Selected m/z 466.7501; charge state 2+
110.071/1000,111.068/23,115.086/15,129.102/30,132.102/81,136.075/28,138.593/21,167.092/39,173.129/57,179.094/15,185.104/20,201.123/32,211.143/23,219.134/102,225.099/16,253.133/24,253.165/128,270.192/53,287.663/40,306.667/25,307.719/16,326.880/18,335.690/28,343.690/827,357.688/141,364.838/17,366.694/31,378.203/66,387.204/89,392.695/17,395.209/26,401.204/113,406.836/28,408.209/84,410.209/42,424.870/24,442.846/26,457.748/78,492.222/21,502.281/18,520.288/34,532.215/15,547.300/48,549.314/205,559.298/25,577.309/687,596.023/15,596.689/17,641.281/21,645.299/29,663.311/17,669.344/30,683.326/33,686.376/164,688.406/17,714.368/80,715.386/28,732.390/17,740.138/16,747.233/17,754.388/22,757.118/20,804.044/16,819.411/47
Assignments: immonium H = 110.071, b5 = 577.309, a5 = 549.314, a6 = 686.376, b6(2+) = 357.688, b2-NH3 = 253.165, b7(2+) = 401.204, y2 = 219.134, y1 = 132.102, b6 = 714.368, parent-H2O(2+) = 457.748, b2 = 270.192, y7 = 819.411, y7(2+) = 410.209, b4 = 520.288, y2-H2O = 201.123, y6-H2O = 645.299, immonium Y = 136.075, b5-H2O = 559.298, b4-H2O = 502.281, y6 = 663.311, b7-NH3(2+) = 392.695, HS internal = 225.099
Match: IRYSGHSL [0.99]
Modifications: none | Chemical formula: C41H65N13O12 | Monoisotopic mass: 931.4876 Da | Precursor error: -2.1 ppm | Share of listed intensity explained: 61% | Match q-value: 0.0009 | From protein: Platelet glycoprotein Ib alpha chain (GP1BA, P07359) | Location: 645-652 | Species: Homo sapiens

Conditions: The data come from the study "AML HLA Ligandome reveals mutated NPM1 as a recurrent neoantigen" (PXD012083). Organism of origin: Homo sapiens. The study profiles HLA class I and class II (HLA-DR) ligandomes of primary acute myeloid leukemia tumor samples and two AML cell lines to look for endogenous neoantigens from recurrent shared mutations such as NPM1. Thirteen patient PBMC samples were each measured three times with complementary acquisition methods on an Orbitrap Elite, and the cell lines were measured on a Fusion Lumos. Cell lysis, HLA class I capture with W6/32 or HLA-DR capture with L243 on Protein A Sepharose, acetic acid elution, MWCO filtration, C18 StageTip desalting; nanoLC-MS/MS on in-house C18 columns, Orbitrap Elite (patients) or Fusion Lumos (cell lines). Recorded for this sample: material: peripheral blood mononuclear cells; clinical group: acute myeloid leukemia; extract: HLA-bound peptides (immunoprecipitation). The peptides were measured without protease digestion. The spectra were recorded with HCD fragmentation.